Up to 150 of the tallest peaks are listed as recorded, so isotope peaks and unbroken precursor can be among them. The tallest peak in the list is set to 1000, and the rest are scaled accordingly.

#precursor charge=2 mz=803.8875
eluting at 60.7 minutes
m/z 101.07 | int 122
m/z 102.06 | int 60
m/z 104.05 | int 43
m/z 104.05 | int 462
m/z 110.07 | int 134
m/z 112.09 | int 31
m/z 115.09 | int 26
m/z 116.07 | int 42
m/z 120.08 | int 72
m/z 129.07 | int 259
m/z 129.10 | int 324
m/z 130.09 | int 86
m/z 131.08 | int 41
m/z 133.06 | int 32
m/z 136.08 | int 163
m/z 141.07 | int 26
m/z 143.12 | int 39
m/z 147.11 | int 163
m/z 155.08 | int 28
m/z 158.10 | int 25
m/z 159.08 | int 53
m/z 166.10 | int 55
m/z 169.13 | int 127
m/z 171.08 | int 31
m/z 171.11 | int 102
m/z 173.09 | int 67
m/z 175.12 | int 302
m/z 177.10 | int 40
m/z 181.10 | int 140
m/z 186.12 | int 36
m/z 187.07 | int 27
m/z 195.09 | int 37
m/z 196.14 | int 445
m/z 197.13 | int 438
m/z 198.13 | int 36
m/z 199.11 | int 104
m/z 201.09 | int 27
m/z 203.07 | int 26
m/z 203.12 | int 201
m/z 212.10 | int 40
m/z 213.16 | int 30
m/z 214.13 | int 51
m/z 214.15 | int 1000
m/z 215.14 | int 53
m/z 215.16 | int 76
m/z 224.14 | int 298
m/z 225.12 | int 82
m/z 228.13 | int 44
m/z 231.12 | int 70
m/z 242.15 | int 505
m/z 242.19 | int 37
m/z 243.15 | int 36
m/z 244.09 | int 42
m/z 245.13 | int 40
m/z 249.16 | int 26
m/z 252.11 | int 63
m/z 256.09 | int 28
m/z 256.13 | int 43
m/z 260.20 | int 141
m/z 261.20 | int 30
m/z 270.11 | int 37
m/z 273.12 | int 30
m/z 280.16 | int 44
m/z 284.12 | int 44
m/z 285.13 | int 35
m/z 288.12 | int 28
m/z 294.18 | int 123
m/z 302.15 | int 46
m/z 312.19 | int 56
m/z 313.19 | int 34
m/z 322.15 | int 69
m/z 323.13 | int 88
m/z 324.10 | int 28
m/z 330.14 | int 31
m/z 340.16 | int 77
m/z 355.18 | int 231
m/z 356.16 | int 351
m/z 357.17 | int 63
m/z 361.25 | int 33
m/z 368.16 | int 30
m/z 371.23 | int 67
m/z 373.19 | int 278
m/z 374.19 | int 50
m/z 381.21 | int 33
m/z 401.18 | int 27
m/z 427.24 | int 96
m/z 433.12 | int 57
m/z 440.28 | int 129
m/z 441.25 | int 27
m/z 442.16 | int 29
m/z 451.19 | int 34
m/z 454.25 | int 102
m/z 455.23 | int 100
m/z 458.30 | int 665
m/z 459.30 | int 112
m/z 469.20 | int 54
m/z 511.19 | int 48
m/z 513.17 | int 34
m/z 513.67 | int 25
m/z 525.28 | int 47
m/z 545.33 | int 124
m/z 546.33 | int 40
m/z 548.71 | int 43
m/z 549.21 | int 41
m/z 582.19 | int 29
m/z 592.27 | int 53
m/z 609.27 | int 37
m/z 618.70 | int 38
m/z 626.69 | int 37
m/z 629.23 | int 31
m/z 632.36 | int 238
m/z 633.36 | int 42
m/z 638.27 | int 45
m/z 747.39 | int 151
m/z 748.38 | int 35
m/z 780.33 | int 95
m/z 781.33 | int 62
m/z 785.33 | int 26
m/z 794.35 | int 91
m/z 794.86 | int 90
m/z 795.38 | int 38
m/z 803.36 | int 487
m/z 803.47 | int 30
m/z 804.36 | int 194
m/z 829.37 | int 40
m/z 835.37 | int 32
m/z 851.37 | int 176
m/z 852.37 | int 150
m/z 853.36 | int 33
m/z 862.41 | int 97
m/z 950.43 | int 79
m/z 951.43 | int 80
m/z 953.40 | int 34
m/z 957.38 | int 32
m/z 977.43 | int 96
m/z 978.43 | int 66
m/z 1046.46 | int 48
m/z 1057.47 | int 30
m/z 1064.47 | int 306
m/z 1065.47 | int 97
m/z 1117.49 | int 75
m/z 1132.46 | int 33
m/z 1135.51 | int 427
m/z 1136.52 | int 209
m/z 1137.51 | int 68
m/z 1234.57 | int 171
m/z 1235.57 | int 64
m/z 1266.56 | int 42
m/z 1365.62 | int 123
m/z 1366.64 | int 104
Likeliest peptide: QIMVASDDDSSPTLK (0.99)
Modifications: none | Elemental formula: C66H111N17O27S | Theoretical neutral mass: 1605.7556 Da | Share of listed intensity explained: 61% | Cleavages seen: 13 of 14 | Precursor neutral mass: 1605.760 Da | Residues whose order the peaks leave open: Q1-I2
What each peak is: a2+ at 214.15, y4+ at 458.30, b2+ at 242.15, immonium M at 104.05, int(TL-H2O) at 197.13, y11+ at 1135.51, b3-NH3+ at 356.16, y1-H2O+ at 129.10, y10+ at 1064.47, b2-H2O+ at 224.14, b3+ at 373.19, y6+ at 632.36, b3-H2O+ at 355.18, y11+ isotope at 1136.52, int(MV-CO) at 203.12, y12+ at 1234.57, y1+ at 147.11, y7+ at 747.39, y2+ at 260.20, int(PT-H2O) at 181.10, y4-H2O+ at 440.28, y5+ at 545.33, y13+ at 1365.62, int(PTL-H2O) at 294.18, a1+ at 101.07, y4+ isotope at 459.30, int(PT) at 199.11, y13+ isotope at 1366.64, b4-H2O+ at 454.25, int(VA) at 171.11, b4-NH3+ at 455.23, y10+ isotope at 1065.47, y8+ at 862.41, y9+ at 977.43, y1-NH3+ at 130.09, b2-NH3+ at 225.12, a2+ isotope at 215.16, y11-H2O+ at 1117.49, int(MV) at 231.12, int(SDDD) at 433.12, int(PTL) at 312.19, int(TL) at 215.14, int(AS) at 159.08, b3+ isotope at 374.19, y10-H2O+ at 1046.46, b5-H2O+ at 525.28, int(MVA) at 302.15, y6+ isotope at 633.36, int(AS-CO) at 131.08, int(IM) at 245.13, y5+ isotope at 546.33, int(VA-CO) at 143.12, precursor-NH3++ at 795.38, y2-H2O+ at 242.19, int(TL-H2O) isotope at 198.13, b2+ isotope at 243.15, y3+ at 361.25, y2+ isotope at 261.20, int(AS-H2O) at 141.07, int(SD) at 203.07

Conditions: Organism(s): Arabidopsis thaliana. Bead-bound IP proteins denatured in GdmCl, filter-aided (10 kDa) trypsin digestion, C18 StageTip desalting; nano-LC C18 90 min gradient on Q Exactive Plus, top-20 DDA HCD. Sample details: genotype: FER-GFP transgenic; treatment: FER-GFP pull-down. The protease here was trypsin. Acquisition: HCD on Q Exactive Plus.